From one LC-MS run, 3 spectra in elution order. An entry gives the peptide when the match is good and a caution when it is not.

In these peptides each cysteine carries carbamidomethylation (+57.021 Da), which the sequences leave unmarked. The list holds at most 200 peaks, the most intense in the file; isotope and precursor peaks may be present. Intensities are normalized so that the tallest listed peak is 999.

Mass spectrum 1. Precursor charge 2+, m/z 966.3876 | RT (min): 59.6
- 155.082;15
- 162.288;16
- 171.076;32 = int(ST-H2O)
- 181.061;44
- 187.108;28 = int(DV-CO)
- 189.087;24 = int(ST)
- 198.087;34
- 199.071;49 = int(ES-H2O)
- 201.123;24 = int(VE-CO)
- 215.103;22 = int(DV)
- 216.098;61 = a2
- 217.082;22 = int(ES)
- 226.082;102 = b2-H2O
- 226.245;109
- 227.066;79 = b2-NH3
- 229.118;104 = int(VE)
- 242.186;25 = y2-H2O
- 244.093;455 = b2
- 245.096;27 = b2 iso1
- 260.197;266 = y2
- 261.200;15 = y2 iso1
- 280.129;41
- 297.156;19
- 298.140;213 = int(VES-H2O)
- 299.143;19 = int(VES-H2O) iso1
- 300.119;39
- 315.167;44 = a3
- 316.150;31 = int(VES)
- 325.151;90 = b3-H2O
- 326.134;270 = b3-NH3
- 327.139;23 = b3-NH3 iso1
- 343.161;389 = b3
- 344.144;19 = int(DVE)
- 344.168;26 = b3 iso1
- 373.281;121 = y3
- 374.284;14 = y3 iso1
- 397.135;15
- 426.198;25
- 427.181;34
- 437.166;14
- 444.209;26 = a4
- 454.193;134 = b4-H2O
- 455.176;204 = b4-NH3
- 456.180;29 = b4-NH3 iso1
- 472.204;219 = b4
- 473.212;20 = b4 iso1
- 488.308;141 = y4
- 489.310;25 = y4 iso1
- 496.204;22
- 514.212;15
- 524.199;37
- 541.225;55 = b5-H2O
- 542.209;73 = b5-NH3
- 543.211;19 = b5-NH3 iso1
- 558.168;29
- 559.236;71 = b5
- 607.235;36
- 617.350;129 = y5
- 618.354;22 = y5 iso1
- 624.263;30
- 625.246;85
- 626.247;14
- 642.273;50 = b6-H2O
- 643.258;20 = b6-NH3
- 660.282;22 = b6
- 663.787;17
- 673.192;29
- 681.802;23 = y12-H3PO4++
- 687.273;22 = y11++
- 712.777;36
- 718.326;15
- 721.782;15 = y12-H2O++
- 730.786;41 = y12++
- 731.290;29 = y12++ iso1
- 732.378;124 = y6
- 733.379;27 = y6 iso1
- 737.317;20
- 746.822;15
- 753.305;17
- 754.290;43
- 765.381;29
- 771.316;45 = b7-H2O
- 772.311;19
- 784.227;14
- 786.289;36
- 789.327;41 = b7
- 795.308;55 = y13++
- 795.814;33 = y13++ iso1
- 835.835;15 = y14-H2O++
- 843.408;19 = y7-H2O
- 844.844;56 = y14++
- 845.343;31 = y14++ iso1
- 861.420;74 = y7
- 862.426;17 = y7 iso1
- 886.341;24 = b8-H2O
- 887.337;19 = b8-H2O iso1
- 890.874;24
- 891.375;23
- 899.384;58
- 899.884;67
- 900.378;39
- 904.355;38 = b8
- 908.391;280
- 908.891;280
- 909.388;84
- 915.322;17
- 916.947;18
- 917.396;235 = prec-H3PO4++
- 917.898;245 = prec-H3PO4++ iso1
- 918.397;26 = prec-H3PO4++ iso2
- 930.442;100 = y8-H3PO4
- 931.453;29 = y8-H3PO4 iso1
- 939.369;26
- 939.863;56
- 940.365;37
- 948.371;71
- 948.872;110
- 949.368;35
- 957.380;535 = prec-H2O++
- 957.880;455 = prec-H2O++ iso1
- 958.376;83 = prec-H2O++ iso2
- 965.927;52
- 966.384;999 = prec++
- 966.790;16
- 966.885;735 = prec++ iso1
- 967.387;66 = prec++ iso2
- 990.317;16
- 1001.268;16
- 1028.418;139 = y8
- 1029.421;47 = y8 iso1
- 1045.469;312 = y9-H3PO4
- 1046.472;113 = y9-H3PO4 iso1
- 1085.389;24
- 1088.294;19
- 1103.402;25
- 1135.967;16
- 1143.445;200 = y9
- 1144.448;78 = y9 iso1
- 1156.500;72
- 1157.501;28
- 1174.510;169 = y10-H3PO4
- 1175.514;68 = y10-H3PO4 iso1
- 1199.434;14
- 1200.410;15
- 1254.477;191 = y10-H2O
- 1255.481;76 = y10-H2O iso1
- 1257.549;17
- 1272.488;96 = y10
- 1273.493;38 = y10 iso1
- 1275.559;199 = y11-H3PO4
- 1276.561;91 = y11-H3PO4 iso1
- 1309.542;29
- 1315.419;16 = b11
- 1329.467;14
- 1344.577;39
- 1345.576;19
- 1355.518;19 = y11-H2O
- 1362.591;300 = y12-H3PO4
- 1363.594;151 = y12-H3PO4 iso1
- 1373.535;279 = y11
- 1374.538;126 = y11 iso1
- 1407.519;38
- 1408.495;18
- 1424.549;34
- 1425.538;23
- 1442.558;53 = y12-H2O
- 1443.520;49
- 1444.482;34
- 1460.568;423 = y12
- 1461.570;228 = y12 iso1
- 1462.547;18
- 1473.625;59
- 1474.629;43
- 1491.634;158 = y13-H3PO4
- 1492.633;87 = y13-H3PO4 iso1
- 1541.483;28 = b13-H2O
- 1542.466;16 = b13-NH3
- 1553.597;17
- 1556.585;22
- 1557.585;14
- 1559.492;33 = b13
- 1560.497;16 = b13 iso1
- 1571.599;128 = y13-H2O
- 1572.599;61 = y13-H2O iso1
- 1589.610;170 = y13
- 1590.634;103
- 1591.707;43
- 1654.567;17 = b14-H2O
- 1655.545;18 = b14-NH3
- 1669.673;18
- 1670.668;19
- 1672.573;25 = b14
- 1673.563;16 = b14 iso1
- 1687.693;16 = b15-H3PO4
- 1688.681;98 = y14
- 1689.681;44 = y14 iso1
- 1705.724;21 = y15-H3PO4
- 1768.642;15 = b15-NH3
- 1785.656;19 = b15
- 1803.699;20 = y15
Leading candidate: QDVESTEDS[+79.9663]EDEDILK [99%]
Chemical formula: C74H119N18O40P | Theoretical neutral mass: 1930.7569 Da | Error: +2.0 ppm | Matched intensity: 80% | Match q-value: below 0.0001 | Order not fixed by the main ion series: none

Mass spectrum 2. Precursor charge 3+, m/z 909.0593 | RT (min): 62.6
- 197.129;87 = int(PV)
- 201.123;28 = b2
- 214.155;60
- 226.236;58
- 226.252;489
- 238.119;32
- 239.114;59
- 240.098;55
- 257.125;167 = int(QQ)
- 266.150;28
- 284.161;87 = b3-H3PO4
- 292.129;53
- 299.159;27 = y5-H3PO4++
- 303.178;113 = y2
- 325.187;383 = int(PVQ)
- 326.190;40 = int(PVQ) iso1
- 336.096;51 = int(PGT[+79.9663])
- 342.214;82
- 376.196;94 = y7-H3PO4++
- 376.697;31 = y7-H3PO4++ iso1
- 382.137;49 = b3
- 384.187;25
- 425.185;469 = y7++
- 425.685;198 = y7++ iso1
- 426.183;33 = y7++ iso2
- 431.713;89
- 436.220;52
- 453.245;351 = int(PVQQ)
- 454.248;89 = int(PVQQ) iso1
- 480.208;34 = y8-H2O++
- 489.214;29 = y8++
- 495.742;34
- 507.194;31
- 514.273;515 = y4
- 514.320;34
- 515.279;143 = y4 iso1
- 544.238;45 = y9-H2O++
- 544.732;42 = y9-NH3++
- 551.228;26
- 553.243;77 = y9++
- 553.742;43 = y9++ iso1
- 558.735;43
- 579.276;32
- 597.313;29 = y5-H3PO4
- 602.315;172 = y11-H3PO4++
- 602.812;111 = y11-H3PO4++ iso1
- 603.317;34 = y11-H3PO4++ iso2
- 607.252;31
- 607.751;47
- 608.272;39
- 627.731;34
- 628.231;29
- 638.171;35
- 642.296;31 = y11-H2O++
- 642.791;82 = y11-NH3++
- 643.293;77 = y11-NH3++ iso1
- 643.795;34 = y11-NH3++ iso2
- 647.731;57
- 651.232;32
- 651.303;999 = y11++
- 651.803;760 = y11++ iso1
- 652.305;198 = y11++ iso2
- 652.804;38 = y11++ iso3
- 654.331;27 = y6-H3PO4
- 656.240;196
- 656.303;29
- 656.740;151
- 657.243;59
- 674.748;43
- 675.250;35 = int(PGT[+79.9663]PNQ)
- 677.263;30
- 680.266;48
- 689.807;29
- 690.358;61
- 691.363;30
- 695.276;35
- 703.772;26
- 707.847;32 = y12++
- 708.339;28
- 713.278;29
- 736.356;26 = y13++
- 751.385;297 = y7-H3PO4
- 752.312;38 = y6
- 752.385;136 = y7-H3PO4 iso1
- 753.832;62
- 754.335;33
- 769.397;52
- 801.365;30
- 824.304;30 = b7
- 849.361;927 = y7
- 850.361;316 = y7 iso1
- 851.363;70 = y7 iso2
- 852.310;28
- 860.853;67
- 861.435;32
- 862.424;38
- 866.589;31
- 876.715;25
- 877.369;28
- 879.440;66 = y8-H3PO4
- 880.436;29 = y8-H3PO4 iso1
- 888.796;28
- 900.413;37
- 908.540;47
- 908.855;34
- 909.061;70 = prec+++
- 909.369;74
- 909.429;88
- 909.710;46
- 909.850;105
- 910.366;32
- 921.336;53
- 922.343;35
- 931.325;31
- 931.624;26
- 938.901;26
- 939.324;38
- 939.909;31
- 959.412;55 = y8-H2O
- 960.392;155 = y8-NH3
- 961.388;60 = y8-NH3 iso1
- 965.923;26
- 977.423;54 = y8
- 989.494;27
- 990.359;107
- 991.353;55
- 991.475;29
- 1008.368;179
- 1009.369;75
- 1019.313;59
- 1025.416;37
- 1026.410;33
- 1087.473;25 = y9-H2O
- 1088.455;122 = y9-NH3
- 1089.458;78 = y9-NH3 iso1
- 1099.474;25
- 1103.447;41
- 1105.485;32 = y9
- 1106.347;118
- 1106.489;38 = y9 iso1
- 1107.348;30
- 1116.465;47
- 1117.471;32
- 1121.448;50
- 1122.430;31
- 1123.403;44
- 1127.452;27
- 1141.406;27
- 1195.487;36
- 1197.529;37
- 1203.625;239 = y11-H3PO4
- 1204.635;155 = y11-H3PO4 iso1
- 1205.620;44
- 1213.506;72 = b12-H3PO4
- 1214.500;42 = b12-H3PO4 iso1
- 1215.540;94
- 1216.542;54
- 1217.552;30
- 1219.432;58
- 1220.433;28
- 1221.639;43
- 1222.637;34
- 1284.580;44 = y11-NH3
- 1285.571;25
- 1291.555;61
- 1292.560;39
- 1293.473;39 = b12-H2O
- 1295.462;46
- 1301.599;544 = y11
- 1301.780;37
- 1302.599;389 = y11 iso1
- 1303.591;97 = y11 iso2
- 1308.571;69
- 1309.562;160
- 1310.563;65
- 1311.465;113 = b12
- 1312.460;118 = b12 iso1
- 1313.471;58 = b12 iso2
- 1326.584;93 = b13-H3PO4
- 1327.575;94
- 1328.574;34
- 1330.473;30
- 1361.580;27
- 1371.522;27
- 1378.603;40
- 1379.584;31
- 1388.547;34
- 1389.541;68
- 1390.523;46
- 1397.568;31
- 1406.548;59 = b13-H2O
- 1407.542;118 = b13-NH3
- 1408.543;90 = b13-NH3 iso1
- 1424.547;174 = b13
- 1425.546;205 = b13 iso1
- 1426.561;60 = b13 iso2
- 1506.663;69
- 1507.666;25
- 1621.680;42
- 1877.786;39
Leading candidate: VTT[+79.9663]PSEEDSNNGLPVQQPGT[+79.9663]PNQR [50%] or VT[+79.9663]TPSEEDSNNGLPVQQPGT[+79.9663]PNQR [30%] or VTTPS[+79.9663]EEDSNNGLPVQQPGT[+79.9663]PNQR [5%]
Too few site-determining ions to place the modification firmly.

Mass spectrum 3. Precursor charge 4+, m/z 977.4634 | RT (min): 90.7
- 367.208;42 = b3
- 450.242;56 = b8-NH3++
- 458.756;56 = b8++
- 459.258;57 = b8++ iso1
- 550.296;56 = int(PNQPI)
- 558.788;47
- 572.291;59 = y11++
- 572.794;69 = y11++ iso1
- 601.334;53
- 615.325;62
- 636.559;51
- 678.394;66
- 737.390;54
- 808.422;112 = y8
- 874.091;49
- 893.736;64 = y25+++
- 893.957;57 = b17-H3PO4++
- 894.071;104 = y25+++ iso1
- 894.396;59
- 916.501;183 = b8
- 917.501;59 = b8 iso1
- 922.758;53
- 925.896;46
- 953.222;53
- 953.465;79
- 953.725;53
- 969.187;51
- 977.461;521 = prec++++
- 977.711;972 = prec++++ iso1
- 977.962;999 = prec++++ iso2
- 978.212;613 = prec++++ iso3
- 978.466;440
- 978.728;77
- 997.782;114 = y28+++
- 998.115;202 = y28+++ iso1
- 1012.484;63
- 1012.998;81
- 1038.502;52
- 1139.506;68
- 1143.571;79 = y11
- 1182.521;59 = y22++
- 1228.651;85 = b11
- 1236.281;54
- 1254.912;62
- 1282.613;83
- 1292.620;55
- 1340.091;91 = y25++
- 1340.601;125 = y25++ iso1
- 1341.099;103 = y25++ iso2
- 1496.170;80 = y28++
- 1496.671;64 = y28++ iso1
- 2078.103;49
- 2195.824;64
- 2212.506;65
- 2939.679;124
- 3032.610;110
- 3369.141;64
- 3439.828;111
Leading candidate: THKPNQPIPSQPFASSS[+79.9663]PSFHPQADPTHPFASSTAK [40%] or THKPNQPIPSQPFAS[+79.9663]SSPSFHPQADPTHPFASSTAK [5%] or THKPNQPIPSQPFASS[+79.9663]SPSFHPQADPTHPFASSTAK [5%]
Too few site-determining ions to place the modification firmly.

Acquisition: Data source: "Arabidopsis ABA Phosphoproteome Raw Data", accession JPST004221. Sample species: Arabidopsis thaliana. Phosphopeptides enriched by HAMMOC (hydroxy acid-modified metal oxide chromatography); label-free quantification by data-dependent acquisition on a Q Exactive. Enzyme: trypsin. Acquisition details: instrument Q Exactive, fragmentation HCD.